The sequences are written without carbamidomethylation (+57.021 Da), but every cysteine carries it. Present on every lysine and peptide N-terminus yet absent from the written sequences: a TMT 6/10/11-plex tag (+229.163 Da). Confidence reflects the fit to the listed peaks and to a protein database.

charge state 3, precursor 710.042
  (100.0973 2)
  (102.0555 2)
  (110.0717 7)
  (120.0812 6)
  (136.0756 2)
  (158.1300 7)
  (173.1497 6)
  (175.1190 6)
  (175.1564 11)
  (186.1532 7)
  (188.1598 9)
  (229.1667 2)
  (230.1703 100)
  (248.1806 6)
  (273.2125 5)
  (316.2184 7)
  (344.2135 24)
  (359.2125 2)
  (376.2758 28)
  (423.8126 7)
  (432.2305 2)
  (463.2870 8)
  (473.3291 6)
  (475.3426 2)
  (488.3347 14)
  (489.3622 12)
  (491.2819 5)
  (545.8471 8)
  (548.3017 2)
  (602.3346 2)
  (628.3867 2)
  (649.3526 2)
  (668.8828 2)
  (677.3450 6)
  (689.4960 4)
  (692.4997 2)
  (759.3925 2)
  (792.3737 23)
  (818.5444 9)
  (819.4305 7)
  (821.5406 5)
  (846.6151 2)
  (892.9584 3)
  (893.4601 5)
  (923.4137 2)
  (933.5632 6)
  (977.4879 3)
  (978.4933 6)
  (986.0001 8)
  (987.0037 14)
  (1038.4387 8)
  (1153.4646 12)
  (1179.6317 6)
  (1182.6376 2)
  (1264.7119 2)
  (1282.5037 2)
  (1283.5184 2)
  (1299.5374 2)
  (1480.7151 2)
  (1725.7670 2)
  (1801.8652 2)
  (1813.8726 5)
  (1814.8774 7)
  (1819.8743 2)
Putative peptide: NFGEDMDDEKLK [99%]
Modifications: only the fixed ones
Chemical formula: C84[13C]12H153N18[15N]3O30S
Theoretical neutral mass: 2127.1127 Da
Intensity explained: 63%
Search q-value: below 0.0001
Assignments: 102.0555 = immonium E, 120.0812 = immonium F, 230.1703 = intact tag, 316.2184 = a1, 344.2135 = b1, 376.2758 = y1, 423.8126 = y3++, 463.2870 = a2, 488.3347 = y4++, 489.3622 = y2, 491.2819 = b2, 545.8471 = y5++, 548.3017 = b3, 602.3346 = internal DEK, 649.3526 = a4, 668.8828 = y7++, 677.3450 = b4, 792.3737 = b5, 819.4305 = y10++, 846.6151 = y3, 892.9584 = y11++, 893.4601 = y11++ M+1, 923.4137 = b6, 1038.4387 = b7, 1153.4646 = b8, 1282.5037 = b9

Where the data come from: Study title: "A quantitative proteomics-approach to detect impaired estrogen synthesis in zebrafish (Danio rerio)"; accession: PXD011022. Material from Danio rerio was analysed. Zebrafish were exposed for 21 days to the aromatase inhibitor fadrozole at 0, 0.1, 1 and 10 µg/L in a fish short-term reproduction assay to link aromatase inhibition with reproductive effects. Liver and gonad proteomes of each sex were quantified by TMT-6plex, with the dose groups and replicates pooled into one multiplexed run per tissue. Experimental condition: material: testis; time: 21 days exposure. The protease here was trypsin. Instrument | Q Exactive.